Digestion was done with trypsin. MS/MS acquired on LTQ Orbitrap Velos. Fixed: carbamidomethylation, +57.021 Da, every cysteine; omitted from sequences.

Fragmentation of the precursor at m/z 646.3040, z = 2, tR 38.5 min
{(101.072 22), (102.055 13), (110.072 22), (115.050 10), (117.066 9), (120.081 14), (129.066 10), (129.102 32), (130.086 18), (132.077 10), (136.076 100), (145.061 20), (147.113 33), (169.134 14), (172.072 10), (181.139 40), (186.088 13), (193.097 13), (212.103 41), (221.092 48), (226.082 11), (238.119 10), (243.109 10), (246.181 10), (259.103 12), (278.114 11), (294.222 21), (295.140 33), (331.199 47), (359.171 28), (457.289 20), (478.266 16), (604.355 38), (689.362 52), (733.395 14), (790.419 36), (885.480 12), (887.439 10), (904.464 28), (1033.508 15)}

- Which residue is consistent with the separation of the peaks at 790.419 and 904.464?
  Measured gap 114.045 versus residue mass 114.043: a match to asparagine (N).

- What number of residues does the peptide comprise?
  Length: 11 residues.

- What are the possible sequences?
  #1 SGNENGEFYLR[Label:13C(6)] | firm

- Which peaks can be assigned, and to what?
  E immonium	102.055
a_2	117.066
F immonium	120.081
Y immonium	136.076
b_2	145.061
internal GN	172.072
y_1	181.139
b_3	259.103
y_2	294.222
y_3	457.289
y_4	604.355
y_5	733.395
y_6	790.419
y_7-NH3	887.439
y_7	904.464
y_8	1033.508

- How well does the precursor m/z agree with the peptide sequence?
  Against the calculated m/z of 646.3041, the error is -0.1 ppm.

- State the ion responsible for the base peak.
  m/z 136.076 is identified as Y immonium, representing the immonium ion of tyrosine.